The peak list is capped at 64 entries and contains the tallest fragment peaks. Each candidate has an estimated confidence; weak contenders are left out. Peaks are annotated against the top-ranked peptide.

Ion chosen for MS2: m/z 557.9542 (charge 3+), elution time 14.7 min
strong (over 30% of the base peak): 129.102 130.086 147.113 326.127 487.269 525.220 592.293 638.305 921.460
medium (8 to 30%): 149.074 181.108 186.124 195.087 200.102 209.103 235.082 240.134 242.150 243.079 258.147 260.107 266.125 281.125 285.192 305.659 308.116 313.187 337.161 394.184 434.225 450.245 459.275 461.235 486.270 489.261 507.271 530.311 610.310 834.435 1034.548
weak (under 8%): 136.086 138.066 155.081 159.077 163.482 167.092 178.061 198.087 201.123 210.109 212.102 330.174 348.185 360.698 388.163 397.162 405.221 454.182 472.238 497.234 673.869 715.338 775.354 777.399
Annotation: y1 +K 147.113, y4 +ASE 434.225, y6 +GT 592.293, y7²⁺ +K 360.698, y8 +G 777.399, y9 +G 834.435, y10 +S 921.460, y10²⁺ 461.235, y11 +I 1034.548, y15²⁺ 673.869, b3 +MGH 326.127, b4 +A 397.162, b5 +G 454.182, b6 +A 525.220, b7 +I 638.305, y1-H2O 129.102, y1-NH3 130.086, y2-H2O 258.147, y4-NH3²⁺ 209.103, b3-H2O 308.116, a7 610.310, internal GT 159.077, internal GH-CO 167.092, internal GK 186.124, internal GH 195.087, internal AGA 200.102, internal IS 201.123, internal GAI 242.150, internal GHA 266.125, internal AGAI 313.187, internal SGGK 330.174, internal HAGA 337.161
Candidate: MGHAGAIISGGKGTASEK
Posterior probability: 99%
Alternatives: none close
Theoretical neutral mass: 1670.8410 Da
Bonds covered: 12 of 17
Organism: Priestia megaterium
Measured neutral mass: 1670.841 Da
Order not shown by the fragments: M1-H3, G13-T14, A15-E17

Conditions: Source organism: Priestia megaterium NBRC 15308 = ATCC 14581. Sample conditions: strain: NBRC 15308 (ATCC 14581). The proteins were cleaved with trypsin. Spectrometer: Q Exactive.